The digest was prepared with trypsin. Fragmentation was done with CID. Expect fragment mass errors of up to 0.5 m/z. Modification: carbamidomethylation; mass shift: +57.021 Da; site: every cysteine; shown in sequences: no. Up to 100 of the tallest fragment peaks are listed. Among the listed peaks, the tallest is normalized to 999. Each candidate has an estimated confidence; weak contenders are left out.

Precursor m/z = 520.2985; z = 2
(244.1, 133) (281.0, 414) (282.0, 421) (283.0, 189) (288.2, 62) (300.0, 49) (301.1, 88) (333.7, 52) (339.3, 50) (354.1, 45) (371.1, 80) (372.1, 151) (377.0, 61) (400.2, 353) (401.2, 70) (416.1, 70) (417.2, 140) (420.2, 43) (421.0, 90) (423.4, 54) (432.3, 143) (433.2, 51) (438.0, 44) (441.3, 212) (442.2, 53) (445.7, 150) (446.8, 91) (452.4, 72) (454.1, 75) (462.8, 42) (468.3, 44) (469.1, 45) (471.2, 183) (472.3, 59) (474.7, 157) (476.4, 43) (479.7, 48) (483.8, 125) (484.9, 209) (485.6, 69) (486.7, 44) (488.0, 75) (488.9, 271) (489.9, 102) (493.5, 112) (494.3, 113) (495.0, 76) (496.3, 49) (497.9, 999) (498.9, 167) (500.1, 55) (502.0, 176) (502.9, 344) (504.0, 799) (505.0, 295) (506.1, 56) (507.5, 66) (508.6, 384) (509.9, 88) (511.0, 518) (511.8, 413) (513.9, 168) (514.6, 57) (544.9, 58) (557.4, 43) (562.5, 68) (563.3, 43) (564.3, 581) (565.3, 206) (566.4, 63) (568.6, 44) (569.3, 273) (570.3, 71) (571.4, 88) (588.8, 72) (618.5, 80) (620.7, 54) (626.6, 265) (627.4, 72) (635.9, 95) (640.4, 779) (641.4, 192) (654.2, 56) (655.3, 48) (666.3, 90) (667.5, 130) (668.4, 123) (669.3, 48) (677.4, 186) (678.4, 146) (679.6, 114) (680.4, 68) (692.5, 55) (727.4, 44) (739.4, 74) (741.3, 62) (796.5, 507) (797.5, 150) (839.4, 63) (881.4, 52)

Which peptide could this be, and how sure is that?
  DQGVAPALLR (99%)

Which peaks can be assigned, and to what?
  244.1 b2
  288.2 y2
  301.1 b3
  372.1 a4
  400.2 b4
  471.2 b5
  472.3 y4
  511.0 parent-H2O++
  569.3 y5
  570.3 y5 iso1
  640.4 y6
  641.4 y6 iso1
  739.4 y7
  796.5 y8
  797.5 y8 iso1

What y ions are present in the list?
y2, y4, y5, y6, y7 and y8.

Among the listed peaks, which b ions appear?
b2, b3, b4 and b5.

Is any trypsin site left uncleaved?
The peptide contains none.

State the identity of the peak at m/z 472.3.
The peak at m/z 472.3 is assigned to y4, which represents the last 4 residues (ALLR), charge 1+.